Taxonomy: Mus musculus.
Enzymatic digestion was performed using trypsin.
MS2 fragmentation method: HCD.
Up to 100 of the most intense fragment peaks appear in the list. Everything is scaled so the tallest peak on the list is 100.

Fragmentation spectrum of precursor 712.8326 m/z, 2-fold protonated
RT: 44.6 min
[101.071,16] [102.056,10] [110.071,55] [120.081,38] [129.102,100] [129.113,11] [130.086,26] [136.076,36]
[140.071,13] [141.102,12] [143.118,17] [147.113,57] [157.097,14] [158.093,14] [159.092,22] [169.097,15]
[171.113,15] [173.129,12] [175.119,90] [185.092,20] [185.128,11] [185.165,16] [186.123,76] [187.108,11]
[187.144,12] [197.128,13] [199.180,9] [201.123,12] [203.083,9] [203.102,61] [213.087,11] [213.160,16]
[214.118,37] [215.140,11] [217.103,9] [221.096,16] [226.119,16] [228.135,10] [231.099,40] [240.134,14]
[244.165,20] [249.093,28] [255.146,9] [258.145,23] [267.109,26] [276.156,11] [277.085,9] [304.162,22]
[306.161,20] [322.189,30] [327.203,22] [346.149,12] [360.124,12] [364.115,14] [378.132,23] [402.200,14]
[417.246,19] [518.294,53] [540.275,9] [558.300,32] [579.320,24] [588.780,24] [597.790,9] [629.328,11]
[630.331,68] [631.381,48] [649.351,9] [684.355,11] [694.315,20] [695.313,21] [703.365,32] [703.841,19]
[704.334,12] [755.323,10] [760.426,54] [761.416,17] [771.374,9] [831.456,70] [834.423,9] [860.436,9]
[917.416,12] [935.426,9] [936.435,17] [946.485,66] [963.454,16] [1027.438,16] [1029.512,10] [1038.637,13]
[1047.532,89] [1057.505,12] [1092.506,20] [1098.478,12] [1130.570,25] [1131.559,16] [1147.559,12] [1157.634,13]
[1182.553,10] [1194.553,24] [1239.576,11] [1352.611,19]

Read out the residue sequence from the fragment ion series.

The precursor ion at m/z 712.8326 carries charge 2+, so its neutral mass is 1423.651 Da.

The y ladder begins at 19.018 (water plus a proton) and is read from the C-terminus:
y1 175.119: +156.101 = R
y2 304.162: +129.043 = E
y3 417.246: +113.084 = L/I
y4 518.294: +101.048 = T
y5 631.381: +113.087 = L/I
y6 760.426: +129.045 = E
y7 831.456: +71.030 = A
y8 946.485: +115.029 = D
y9 1047.532: +101.047 = T
y10 1194.553: +147.021 = M(+15.99)
Intact peptide (MH+) less the final y ion: 230.10 = a gap consistent with E + T, or M + V

The b ions, taken from the N-terminus, build up from a proton (1.007):
b2 231.099: +230.092 = a gap consistent with E + T, or M + V
b3 378.132: +147.033 = M(+15.99)

Together the steps give [230.092 Da]M(ox)TDAELTLER, with each open stretch written as its mass. L is written for L/I.

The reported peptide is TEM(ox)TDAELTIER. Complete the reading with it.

The gap of 230.092 is TE, calculated 230.090.
Peptide mass: 1423.650 Da (calculated).

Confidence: secure, 99%
What each peak is:
102.056  E immonium
129.113  R immonium
158.093  y1-NH3+
175.119  y1+
203.102  a2+
213.087  b2-H2O+
231.099  b2+
304.162  y2+
360.124  b3-H2O+
364.115  internal M(ox)TD
378.132  b3+
417.246  y3+
518.294  y4+
588.780  y10-H2O++
597.790  y10++
631.381  y5+
760.426  y6+
831.456  y7+
946.485  y8+
1029.512  y9-H2O+
1047.532  y9+
1057.505  b10-CH4SO+
1130.570  y10-CH4SO+
1194.553  y10+